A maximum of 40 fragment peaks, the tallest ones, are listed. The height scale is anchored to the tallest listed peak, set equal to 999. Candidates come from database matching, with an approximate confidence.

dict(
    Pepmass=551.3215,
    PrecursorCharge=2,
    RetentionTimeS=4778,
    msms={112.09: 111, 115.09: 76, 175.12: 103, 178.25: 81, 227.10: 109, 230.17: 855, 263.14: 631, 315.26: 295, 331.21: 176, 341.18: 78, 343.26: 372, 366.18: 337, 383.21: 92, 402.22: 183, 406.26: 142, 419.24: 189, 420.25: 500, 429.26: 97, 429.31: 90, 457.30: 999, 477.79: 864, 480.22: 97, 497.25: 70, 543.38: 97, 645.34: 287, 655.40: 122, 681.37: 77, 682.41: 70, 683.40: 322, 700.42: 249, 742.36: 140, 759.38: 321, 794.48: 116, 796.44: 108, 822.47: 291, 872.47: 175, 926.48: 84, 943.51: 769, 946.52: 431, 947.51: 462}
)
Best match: (+229.16)-INPERPF (good, 90%)
Modified residues: a TMT 6/10/11-plex tag on the N-terminus
Elemental formula: C48[13C]4H81N12[15N]O13
Monoisotopic mass: 1100.6181 Da
Precursor error: +9.4 ppm
Source protein: Carbon monoxide dehydrogenase (Dhaf_2798, B8FXA3)
Location: 440-446
Neutral mass: 1100.628 Da
Residues the ladder does not order: P3-E4, P6-F7
Fragment assignments:
ion	m/z
imm R-NH3	112.09
int PE	227.10
intact tag	230.17
y2	263.14
a1	315.26
b1	343.26
int PER	383.21
y3-NH3	402.22
y3	419.24
b5²⁺	420.25
a2	429.31
b2	457.30
int NPER	497.25
y5	645.34
a4	655.40
b4	683.40
y6-NH3	742.36
y6	759.38
b5-NH3	822.47

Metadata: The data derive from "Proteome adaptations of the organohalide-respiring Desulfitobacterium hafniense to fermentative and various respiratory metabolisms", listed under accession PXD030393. The sample was taken from Desulfitobacterium hafniense DCB-2. Recorded for this sample: strain: DCB-2; material: cells; extract: OFF-Gel peptide fraction; fraction: 04. Proteins were subjected to digestion with trypsin. Setup: Orbitrap Fusion Lumos, HCD.